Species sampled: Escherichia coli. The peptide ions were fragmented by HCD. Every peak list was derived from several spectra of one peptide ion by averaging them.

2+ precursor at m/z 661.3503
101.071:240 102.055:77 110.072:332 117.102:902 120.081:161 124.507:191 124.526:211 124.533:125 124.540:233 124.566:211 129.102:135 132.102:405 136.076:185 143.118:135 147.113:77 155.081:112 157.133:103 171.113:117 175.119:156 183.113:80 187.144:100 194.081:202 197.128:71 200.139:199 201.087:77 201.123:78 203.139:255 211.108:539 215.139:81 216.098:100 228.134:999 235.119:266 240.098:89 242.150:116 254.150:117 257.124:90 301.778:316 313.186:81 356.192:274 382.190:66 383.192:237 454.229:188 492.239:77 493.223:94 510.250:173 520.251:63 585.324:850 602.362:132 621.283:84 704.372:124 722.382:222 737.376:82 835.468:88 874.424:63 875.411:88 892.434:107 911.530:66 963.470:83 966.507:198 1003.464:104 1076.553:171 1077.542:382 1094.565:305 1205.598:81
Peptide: VQQMIHPGVEAL
Chance of being right: 99%
PTMs: none
Elemental formula: C58H96N16O17S
Theoretical neutral mass: 1320.6860 Da
Bonds covered: 7 of 11
Protein match: Phenylalanine--tRNA ligase beta subunit (pheT, P07395)
Assignments: [(101.071, "imm(Q)"), (102.055, "imm(E)"), (110.072, "imm(H)"), (132.102, "y1"), (155.081, "int. PG"), (200.139, "a2"), (201.087, "int. EA"), (203.139, "y2"), (211.108, "b2-NH3"), (228.134, "b2"), (235.119, "int. HP"), (254.150, "int. PGV"), (257.124, "int. QQ"), (356.192, "b3"), (382.190, "int. MIH"), (383.192, "int. PGVE"), (454.229, "int. PGVEA"), (510.250, "int. QMIH"), (585.324, "y6"), (704.372, "y7-H2O"), (722.382, "y7"), (737.376, "b6"), (835.468, "y8"), (874.424, "b8-NH3"), (966.507, "y9"), (1076.553, "y10-H2O"), (1077.542, "y10-NH3"), (1094.565, "y10"), (1205.598, "y11-NH3")]